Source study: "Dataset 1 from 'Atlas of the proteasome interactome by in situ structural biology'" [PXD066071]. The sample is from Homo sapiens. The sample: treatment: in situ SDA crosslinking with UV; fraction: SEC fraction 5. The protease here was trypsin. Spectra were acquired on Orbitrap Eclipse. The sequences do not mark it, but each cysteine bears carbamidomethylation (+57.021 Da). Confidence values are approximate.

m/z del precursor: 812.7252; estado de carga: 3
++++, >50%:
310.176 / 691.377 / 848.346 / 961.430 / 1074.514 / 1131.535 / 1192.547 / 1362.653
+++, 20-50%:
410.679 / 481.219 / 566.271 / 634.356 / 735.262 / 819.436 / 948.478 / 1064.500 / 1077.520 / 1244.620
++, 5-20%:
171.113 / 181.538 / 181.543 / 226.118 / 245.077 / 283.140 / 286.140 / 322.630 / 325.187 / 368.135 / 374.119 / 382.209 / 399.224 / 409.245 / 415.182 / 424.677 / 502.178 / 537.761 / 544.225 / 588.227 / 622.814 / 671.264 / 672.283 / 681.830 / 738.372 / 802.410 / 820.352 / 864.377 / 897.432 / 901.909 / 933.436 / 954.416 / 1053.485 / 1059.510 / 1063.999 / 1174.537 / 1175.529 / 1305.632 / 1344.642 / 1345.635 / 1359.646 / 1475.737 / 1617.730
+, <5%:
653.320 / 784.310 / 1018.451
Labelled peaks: 171.113 = int LG; 226.118 = int PQ; 245.077 = int DE; 283.140 = int QGP; 286.140 = int GID; 310.176 = y2; 325.187 = int PQV; 374.119 = int DEE; 382.209 = int GPQV; 399.224 = int IGID; 409.245 = y3; 415.182 = int GIDE; 502.178 = int DEEQ; 588.227 = b5; 634.356 = y5; 653.320 = y11^2; 671.264 = b6-CH4SO; 681.830 = y12^2; 691.377 = y6; 735.262 = b6; 738.372 = y13^2; 802.410 = y7-NH3; 819.436 = y7; 820.352 = a7; 848.346 = b7; 897.432 = b8-CH4SO; 933.436 = a8; 948.478 = y8; 961.430 = b8; 1059.510 = y9-H2O; 1074.514 = b9; 1077.520 = y9; 1131.535 = b10; 1174.537 = y10-H2O; 1175.529 = y10-NH3; 1192.547 = y10; 1244.620 = b11; 1305.632 = y11; 1344.642 = y12-H2O; 1345.635 = y12-NH3; 1359.646 = b12; 1362.653 = y12; 1475.737 = y13; 1617.730 = b14
ID: PLGCCM(+15.99)ILIGIDEEQGPQVYK
How sure: 99%
Theoretical neutral mass: 2435.1535 Da | Precursor mass error: +0.1 ppm | Intensity explained: 81% | Bonds covered: 14 of 20 | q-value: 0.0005 | Protein's organism: Homo sapiens | Order taken from the database: P1-C5, P17-Q18, Y20-K21